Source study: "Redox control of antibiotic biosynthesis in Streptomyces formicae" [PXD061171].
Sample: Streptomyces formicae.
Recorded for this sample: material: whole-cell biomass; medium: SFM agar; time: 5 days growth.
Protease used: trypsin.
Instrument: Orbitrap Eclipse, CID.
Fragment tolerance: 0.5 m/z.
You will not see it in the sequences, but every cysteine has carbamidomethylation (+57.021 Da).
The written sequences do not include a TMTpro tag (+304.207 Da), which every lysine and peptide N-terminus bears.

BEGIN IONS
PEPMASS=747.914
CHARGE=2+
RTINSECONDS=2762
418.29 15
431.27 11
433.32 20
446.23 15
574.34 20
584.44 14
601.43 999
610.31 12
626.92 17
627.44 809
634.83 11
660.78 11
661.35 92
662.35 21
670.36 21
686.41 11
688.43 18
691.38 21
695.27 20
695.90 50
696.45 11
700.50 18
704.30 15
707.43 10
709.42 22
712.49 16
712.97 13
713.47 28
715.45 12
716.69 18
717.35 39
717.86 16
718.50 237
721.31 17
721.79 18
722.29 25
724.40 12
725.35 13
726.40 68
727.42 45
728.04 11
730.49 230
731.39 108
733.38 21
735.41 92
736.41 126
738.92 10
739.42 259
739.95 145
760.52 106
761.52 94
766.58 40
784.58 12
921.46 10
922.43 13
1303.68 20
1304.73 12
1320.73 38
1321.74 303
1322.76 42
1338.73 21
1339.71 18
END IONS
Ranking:
- IRADSSGLTDR (speculative)
Identified fragments:
- 574.34: b2
- 627.44: b3-18
- 661.35: b10^2
- 717.35: y7-18
- 718.50: y7-17
- 735.41: y7
- 760.52: b4
- 1320.73: b10